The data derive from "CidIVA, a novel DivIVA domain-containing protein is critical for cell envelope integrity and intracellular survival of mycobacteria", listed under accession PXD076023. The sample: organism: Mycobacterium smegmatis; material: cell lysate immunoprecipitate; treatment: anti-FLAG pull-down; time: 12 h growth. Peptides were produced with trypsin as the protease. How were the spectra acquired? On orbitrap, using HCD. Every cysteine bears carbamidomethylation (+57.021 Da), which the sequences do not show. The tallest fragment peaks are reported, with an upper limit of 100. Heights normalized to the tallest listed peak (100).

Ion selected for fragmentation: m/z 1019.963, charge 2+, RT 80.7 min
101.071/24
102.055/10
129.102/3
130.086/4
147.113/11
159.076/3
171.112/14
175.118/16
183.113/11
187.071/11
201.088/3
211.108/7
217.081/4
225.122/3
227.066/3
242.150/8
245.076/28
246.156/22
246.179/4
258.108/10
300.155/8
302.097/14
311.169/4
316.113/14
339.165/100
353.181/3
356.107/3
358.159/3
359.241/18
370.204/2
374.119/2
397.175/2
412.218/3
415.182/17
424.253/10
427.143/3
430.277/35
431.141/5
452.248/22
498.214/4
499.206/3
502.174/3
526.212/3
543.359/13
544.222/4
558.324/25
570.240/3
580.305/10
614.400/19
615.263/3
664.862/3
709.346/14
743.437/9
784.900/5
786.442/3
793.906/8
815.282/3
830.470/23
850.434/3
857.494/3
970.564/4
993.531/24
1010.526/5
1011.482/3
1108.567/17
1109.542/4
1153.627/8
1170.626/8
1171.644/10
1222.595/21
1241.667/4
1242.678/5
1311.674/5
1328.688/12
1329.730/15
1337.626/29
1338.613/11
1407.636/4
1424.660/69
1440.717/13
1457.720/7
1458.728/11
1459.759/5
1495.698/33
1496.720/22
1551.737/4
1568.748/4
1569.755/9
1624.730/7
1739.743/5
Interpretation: LGEDEASDNDYSEALALAR
Posterior probability: 0.99
Chemical formula: C84H131N23O36
Calculated mass: 2037.9127 Da
Backbone bonds with an ion: 17 of 18
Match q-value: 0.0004
Neutral mass: 2037.911 Da
Peak labels: y13 1424.660, y4 430.277, y14 1495.698, y12 1337.626, internal-ED 245.076, y9 993.531, y8 830.470, y2 246.156, y11 1222.595, y6 614.400, y3 359.241, y10 1108.567, b4 415.182, y1 175.118, internal-DEA 316.113, b2 171.112, internal-GED 302.097, y5 543.359, internal-GE 187.071, immonium E 102.055, y7 743.437, b3 300.155, y15 1624.730, y16 1739.743, internal-GEDE 431.141, b5 544.222, internal-SE 217.081, y13-NH3 1407.636, internal-EDE-H2O 356.107, internal-ED-H2O 227.066, internal-AS 159.076, b5-H2O 526.212, internal-EA 201.088, b6 615.263, b4-H2O 397.175, internal-EDE 374.119